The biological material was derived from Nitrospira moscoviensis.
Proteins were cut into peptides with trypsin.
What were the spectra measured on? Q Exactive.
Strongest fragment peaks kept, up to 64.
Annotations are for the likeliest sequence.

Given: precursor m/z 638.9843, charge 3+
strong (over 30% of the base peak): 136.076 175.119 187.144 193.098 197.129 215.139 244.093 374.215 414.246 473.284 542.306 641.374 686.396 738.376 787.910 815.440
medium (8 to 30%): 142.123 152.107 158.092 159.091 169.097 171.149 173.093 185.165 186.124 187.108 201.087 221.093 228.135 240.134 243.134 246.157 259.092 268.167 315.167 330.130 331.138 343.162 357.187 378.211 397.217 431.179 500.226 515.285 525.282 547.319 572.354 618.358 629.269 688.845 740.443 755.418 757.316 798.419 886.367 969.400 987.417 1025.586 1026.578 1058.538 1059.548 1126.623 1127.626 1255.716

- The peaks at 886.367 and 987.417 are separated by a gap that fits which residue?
  The peaks are 101.050 apart, matching threonine (T) with residue mass 101.048.

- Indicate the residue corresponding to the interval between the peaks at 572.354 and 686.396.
  A difference of 114.042 is observed; it matches asparagine (N), residue mass 114.043.

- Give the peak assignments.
  175.12 y1+ +R | 246.16 y2+ +A | 374.22 y3+ +Q | 473.28 y4+ +V | 572.35 y5+ +V | 686.40 y6+ +N | 815.44 y7+ +E | 515.29 y9++ +TL | 221.09 b2+ +GY | 500.23 b5+ +AAH | 629.27 b6+ +E | 886.37 b8+ +QE | 987.42 b9+ +T | 158.09 y1-NH3+ | 357.19 y3-NH3+ | 798.42 y7-NH3+ | 969.40 b9-H2O+ | 193.10 a2+ | 343.16 internal ENV | 136.08 imm Y

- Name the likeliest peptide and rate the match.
  GYAAHEQETLENVVQAR, 99%
Looks chimeric with: LTAEEIKTGDIVVQPAAR/3 at m/z 637.69, with 215.14 b2+ | 414.25 y4+ | 542.31 y5+ | 641.37 y6+ | 740.44 y7+ | 1058.54 b10+ | 1126.62 y11+